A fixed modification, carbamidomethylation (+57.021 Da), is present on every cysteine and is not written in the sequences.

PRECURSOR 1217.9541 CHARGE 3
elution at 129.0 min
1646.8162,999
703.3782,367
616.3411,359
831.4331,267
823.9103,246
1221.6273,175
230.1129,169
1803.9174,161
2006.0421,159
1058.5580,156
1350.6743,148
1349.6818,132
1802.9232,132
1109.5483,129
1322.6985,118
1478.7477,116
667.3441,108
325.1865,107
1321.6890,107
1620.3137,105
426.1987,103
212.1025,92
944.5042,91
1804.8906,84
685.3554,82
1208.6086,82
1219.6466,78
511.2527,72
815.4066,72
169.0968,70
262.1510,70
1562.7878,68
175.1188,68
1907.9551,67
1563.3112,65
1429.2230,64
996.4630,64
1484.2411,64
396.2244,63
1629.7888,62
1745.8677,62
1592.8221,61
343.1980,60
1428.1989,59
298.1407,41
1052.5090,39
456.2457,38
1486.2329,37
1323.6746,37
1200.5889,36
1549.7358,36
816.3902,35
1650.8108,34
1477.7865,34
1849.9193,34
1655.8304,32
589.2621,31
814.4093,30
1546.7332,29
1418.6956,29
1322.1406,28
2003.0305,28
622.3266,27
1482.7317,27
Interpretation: GATLADGVLVINEHMQSLGVPAEQYNLQSPSGLSR - 99%
PTMs: none
Molecular formula: C157H255N45O53S
Theoretical neutral mass: 3650.8363 Da
Intensity explained: 77%
Protein: D-Ala-D-Ala carboxypeptidase 3 (S13) family (dacB, Q6MIC0)
Protein positions: 297-331
Organism: Bdellovibrio bacteriovorus
Order not fixed by the main ion series: G1-T3, A5-V8, L9-Q16, S17-L18, P30-L33
Fragment matches: 1646.82 y15; 703.38 y7; 616.34 y6; 831.43 y8; 823.91 y15^2; 1221.63 y11; 230.11 b3; 1803.92 y17 isotope; 2006.04 b20; 1058.56 y10; 1350.67 y12 isotope; 1349.68 y12; 1802.92 y17; 1478.75 y13; 667.34 b8-18; 325.19 b4-18; 426.20 internal PAEQ; 212.10 b3-18; 944.50 y9; 685.36 b8; 511.25 b6-18; 815.41 y15-17^2; 169.10 internal PA; 262.15 y2; 175.12 y1; 1484.24 y27^2; 396.22 b5-18; 1629.79 y15-17; 1745.87 y16; 343.20 b4; 298.14 internal PAE; 456.25 internal VINE; 1549.74 y14; 1849.92 b18; 589.26 internal PAEQY; 814.41 y8-17; 1418.70 y26-18^2; 2003.03 y19

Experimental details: Conditions of this sample: organism: Bdellovibrio bacteriovorus; material: cells; extract: whole cell extract; method: Q Exactive, HCD, 120 min gradient. The digestion used trypsin. The experiment used HCD for fragmentation.